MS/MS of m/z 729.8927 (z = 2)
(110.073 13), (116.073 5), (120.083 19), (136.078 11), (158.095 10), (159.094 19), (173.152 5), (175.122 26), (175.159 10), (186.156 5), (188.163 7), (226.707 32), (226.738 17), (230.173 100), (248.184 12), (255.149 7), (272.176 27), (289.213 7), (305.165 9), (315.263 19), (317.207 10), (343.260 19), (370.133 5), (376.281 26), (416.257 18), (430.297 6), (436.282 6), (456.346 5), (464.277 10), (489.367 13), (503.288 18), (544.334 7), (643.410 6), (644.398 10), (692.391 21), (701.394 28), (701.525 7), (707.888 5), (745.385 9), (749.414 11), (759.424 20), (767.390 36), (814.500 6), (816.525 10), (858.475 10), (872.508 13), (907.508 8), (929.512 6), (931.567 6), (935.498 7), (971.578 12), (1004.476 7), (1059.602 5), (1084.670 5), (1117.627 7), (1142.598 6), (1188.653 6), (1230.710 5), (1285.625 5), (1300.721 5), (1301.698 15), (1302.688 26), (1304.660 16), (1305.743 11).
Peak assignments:
mz,ion
175.122,y1 +R
767.390,y6
317.207,b1 +[TMT6plex]-S
464.277,b2 +F
692.391,b4 +ID
749.414,b5 +G
935.498,b6 +W
158.095,y1-NH3
305.165,y2-NH3
289.213,a1
436.282,a2
907.508,a6
120.083,immonium F
159.094,immonium W
230.173,cleaved tag
Best match: [TMT6plex]-SFIDGWTTFR - 0.99
Mods: a TMT 6/10/11-plex tag on the N-terminus
Molecular formula: C66[13C]4H100N15[15N]O18
Precursor mass error: +13.9 ppm
Cleavages seen: 6 of 9
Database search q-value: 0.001
Precursor neutral mass: 1457.771 Da

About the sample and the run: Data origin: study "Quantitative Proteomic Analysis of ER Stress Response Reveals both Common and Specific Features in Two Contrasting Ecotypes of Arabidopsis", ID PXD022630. The analysed material came from Arabidopsis thaliana. Sample details: material: whole seedlings. Protease used: trypsin. Peptides were fragmented with HCD and the spectra were recorded on Q Exactive.